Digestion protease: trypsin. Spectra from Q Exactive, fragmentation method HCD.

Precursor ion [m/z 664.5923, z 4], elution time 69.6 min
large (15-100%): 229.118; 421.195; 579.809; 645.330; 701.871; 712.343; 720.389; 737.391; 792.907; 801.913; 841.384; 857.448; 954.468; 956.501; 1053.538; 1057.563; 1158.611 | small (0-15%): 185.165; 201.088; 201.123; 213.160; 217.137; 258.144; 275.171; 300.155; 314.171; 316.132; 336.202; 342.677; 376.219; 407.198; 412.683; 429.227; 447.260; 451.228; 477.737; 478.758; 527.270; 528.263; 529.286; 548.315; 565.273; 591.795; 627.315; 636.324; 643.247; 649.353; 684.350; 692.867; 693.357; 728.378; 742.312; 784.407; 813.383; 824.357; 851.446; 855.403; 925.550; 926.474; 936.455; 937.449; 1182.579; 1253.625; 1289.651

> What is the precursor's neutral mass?
The value is 2654.340 Da, the product of (m/z − 1.00728) and 4.

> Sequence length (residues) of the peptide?
It has 24 residues.

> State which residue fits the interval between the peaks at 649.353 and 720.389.
A difference of 71.036 is observed; it matches alanine (A), residue mass 71.037.

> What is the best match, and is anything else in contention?
VVHDNFEIVEALMTTVHATTATQK 99%

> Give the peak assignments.
185.17 internal IV-CO; 201.09 internal EA; 201.12 internal TV; 213.16 internal IV; 229.12 internal VE; 258.14 y2-NH3; 275.17 y2; 300.16 internal VEA; 314.17 internal EAL; 336.20 b3; 376.22 y3; 412.68 b7-NH3 2+; 421.20 b7 2+; 429.23 y8 2+; 447.26 y4; 451.23 b4; 477.74 b8 2+; 478.76 y9 2+; 527.27 b9 2+; 529.29 y10 2+; 565.27 b5; 579.81 y11 2+; 591.80 b10 2+; 627.32 b11 2+; 636.32 y12-H2O 2+; 645.33 y12 2+; 649.35 y6; 684.35 a6; 692.87 y13-H2O 2+; 693.36 y13-NH3 2+; 701.87 y13 2+; 712.34 b6; 720.39 y7; 728.38 y14-H2O 2+; 737.39 y14 2+; 792.91 y15-H2O 2+; 801.91 y15 2+; 824.36 b7-NH3; 841.38 b7; 851.45 y16 2+; 857.45 y8; 926.47 a8; 936.46 b8-H2O; 937.45 b8-NH3; 954.47 b8; 1053.54 b9; 1057.56 y10; 1158.61 y11; 1182.58 b10; 1253.63 b11; 1289.65 y12

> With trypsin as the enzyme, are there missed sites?
The peptide contains none.

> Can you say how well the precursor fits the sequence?
The calculated m/z is 664.5916, so the error is +1.0 ppm.

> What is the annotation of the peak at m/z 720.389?
The signal at m/z 720.389 corresponds to y7, namely the last 7 residues (ATTATQK), charge 1+.

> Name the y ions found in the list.
y2, y3, y4, y6, y7, y8, y9, y10, y11, y12, y13, y14, y15 and y16.